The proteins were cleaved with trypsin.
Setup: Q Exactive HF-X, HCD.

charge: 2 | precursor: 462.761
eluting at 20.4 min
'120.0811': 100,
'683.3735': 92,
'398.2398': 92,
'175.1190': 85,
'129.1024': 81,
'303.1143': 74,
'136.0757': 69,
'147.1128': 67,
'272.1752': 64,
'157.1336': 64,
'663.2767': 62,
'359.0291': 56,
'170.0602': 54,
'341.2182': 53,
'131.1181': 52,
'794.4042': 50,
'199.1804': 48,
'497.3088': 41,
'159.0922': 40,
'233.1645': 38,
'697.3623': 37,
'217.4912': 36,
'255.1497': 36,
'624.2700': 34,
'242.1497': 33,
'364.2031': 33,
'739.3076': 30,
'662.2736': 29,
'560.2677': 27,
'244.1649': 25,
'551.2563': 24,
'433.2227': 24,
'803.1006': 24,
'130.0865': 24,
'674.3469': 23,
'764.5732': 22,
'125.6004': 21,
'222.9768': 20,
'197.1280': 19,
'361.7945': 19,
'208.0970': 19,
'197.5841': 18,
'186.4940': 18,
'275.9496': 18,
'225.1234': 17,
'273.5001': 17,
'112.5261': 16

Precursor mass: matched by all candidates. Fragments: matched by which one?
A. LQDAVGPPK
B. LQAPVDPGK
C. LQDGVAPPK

LQDAVGPPK (A).

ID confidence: 99%
Identified fragments: y(1)-H2O (129.1024); y(1)-NH3 (130.0865); y(1) (147.1128); b(2)-NH3 (225.1234); b(2) (242.1497); y(2) (244.1649); y(3) (341.2182); y(4) (398.2398); y(5) (497.3088); y(7) (683.3735); y(8)-NH3 (794.4042)